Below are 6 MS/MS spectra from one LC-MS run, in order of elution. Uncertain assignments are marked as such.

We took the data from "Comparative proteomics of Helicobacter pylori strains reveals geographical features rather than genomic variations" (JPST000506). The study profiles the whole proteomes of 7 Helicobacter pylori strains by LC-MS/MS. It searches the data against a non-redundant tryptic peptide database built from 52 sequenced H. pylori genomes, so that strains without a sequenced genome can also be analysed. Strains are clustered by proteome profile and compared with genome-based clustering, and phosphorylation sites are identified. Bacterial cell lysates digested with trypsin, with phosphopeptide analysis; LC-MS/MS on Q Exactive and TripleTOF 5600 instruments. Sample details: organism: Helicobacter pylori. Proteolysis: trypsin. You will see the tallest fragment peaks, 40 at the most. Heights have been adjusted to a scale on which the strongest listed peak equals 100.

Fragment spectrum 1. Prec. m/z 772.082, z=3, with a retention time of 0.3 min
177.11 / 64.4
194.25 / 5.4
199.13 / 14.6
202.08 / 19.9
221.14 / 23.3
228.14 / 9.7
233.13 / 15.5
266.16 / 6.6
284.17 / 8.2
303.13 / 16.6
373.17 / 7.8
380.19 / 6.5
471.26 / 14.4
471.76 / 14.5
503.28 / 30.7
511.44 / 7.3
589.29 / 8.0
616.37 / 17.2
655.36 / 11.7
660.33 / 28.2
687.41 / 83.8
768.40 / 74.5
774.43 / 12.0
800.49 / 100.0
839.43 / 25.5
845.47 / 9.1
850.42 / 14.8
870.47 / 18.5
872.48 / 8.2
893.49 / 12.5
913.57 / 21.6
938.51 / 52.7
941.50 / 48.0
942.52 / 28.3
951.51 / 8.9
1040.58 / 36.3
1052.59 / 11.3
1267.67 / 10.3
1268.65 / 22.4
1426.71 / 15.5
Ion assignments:
  503.28 y4
  616.37 y5 +L
  687.41 y6 +A
  800.49 y7 +L
  913.57 y8 +L
  202.08 b2 +SN
  303.13 b3 +T
  373.17 y3-NH3
  655.36 y12-H2O^2
Peptide matches:
1) SNTPYPTLLNDNALLALLQDK | 0.90

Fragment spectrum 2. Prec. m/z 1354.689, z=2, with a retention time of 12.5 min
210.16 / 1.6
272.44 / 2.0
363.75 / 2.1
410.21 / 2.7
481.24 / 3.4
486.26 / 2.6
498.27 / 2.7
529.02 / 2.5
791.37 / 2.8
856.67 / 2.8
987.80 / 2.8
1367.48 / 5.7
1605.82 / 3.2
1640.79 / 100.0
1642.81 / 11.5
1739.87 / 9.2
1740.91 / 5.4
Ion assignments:
  791.37 y7
  1640.79 y14
  1739.87 y15 +V
  498.27 b5
  410.21 b4-NH3
  481.24 b5-NH3
Peptide matches:
1) QNAIALESAAVPLAYYLEAMGQQTR | 0.60

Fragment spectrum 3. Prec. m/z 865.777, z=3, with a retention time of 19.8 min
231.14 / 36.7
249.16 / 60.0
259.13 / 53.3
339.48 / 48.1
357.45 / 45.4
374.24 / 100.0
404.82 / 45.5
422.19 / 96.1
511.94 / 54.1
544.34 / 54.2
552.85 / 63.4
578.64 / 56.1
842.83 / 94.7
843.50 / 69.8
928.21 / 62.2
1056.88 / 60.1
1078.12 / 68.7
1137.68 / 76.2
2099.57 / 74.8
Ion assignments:
  374.24 y3 +NIK
  544.34 y5 +GI
  843.50 y8 +ADL
  249.16 a2
Peptide matches:
1) YLYEILQNLENNNMADLGINIK | 0.60

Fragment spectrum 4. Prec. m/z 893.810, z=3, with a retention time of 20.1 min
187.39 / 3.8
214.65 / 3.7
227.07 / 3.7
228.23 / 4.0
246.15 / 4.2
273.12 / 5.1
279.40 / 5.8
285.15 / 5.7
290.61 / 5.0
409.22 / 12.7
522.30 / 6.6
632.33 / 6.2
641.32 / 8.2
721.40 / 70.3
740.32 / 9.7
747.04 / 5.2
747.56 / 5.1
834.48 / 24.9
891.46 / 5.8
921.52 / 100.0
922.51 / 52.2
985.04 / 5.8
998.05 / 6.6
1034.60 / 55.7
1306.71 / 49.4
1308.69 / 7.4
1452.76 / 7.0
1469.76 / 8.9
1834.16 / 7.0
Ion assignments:
  246.15 y2 +AR
  409.22 y3 +Y
  522.30 y4 +L
  721.40 y6 +AQ
  834.48 y7 +L
  921.52 y8 +S
  1034.60 y9 +I
  1306.71 y12 +GNT
  1469.76 y13 +Y
  285.15 b3 +GVQ
  641.32 b6 +ENL
  273.12 internal NSA
Peptide matches:
1) GVQENLNSALALYGNTISLAQLYAR | 0.90

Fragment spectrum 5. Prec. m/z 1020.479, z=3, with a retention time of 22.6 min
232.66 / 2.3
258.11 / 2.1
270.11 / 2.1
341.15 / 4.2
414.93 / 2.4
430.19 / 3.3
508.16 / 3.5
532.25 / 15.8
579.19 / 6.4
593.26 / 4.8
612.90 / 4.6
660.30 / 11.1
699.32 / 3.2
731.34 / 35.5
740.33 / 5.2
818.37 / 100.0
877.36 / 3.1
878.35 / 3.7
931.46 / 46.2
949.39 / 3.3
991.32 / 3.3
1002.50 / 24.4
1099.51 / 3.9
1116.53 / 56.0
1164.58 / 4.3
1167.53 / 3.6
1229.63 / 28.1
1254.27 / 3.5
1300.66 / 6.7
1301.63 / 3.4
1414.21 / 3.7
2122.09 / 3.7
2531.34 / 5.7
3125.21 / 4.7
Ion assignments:
  532.25 y4
  660.30 y5 +Q
  731.34 y6 +A
  818.37 y7 +S
  931.46 y8 +L
  1002.50 y9 +A
  1116.53 y10 +N
  1229.63 y11 +L
  1300.66 y12 +A
  593.26 b6
  740.33 b7 +F
  1099.51 y10-NH3
  270.11 b3-H2O
  341.15 b4-H2O
  508.16 internal SC[Carbamidomethyl]ME
Peptide matches:
1) AESAYAFNTLIASC[Carbamidomethyl]MEALNALSAQNNER | 0.90

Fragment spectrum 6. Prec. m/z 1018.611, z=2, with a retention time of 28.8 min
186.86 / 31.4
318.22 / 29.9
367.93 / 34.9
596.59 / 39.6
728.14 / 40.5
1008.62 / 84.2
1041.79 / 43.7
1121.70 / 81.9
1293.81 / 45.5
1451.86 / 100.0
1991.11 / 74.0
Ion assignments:
  1008.62 y10
  1121.70 y11 +I
  1293.81 y13 +TA
  1451.86 y15 +SA
Peptide matches:
1) VGTTLLSATAIGIVAHALLSK | 0.60